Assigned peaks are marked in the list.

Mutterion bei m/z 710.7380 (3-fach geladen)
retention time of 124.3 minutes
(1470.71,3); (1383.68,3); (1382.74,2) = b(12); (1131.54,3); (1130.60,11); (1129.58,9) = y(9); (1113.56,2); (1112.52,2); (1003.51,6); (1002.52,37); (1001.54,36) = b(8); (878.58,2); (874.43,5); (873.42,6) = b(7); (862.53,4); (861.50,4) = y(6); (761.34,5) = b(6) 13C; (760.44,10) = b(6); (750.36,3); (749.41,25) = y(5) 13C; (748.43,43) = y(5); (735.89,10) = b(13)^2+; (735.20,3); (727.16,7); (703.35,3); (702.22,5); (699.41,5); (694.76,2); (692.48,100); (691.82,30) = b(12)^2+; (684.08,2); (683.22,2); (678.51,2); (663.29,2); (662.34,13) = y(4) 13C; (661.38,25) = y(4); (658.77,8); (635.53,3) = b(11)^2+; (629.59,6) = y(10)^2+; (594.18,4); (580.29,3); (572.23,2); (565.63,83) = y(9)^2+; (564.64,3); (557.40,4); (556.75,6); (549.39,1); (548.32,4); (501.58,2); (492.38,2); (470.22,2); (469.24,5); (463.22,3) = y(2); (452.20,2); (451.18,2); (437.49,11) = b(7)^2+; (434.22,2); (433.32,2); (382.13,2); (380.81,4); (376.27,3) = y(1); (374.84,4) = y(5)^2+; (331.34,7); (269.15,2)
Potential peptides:
- (tmt)-TLAGMGLQPGNISPTSK(tmt) | very high, 99%
Modified residues: a TMT 6/10/11-plex tag on the N-terminus and a TMT 6/10/11-plex tag on K17; Chemical formula: C87[13C]8H162N22[15N]2O28S; Calculated mass: 2129.1920 Da; Bond coverage: 8 of 16; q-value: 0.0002; Source protein: Protein kinase C eta type (PRKCH, P24723); Taxon: Homo sapiens; Measured neutral mass: 2129.192 Da; Order not fixed by the main ion series: T1-G6, P9-N11, P14-T15

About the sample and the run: The specimen is from Homo sapiens. Peptides were generated by digestion with trypsin. Fragment spectra were generated by CID and measured on Orbitrap Fusion Lumos. Fragments were measured at unit resolution, so match them within 0.5 m/z.